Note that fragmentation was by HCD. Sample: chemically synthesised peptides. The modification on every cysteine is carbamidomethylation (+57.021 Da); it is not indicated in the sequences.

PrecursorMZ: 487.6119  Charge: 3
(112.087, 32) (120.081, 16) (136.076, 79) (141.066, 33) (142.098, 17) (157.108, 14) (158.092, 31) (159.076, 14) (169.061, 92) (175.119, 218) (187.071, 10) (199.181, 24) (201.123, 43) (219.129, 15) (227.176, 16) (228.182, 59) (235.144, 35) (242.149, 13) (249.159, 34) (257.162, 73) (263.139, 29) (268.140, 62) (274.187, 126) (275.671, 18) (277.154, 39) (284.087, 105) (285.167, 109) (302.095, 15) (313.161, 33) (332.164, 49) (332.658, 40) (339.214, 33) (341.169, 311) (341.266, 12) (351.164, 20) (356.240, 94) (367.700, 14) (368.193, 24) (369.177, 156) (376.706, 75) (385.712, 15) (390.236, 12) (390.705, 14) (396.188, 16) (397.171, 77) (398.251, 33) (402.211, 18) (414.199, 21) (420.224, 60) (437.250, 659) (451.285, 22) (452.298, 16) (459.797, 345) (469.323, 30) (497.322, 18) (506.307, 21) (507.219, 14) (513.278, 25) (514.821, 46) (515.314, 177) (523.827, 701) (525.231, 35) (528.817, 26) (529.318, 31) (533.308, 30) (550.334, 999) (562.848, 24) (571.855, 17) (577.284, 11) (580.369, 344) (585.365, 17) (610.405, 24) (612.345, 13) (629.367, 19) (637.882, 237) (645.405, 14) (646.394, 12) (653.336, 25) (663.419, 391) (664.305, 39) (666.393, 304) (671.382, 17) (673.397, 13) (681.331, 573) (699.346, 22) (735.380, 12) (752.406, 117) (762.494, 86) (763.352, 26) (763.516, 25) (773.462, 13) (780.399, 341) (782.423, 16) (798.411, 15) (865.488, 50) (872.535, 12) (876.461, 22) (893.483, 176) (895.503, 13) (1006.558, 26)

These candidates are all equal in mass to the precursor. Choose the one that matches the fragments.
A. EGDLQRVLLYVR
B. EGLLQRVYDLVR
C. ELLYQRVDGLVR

Chosen: A (EGDLQRVLLYVR). The counts of b and y ions that match are 17 for A, 5 for B and 3 for C.

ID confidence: confident, 99%
Labelled peaks:
immonium R-NH3	112.087
immonium Y	136.076
y1-H2O	157.108
y1-NH3	158.092
a2	159.076
b2-H2O	169.061
y1	175.119
b2	187.071
internal LL-CO	199.181
y3^2	219.129
internal LL	227.176
internal YV-CO	235.144
internal LQ	242.149
internal LY-CO	249.159
y2-NH3	257.162
internal YV	263.139
y2	274.187
y4^2	275.671
internal LY	277.154
b3-H2O	284.087
internal QR	285.167
b3	302.095
b6-H2O^2	341.169
internal LLY	390.236
b7-H2O^2	390.705
b4-H2O	397.171
internal LQR	398.251
internal GDLQ	414.199
y3-NH3	420.224
y3	437.250
y7-NH3^2	451.285
y7^2	459.797
internal LQRV	497.322
internal DLQR	513.278
y8-NH3^2	515.314
y8^2	523.827
b5-H2O	525.231
y4-NH3	533.308
y4	550.334
y9-NH3^2	571.855
y9^2	580.369
y10-NH3^2	629.367
y10^2	637.882
y5-NH3	646.394
y5	663.419
y11^2	666.393
b6-H2O	681.331
b6	699.346
y6	762.494
b7-H2O	780.399
b7	798.411
b8-H2O	893.483
b9-H2O	1006.558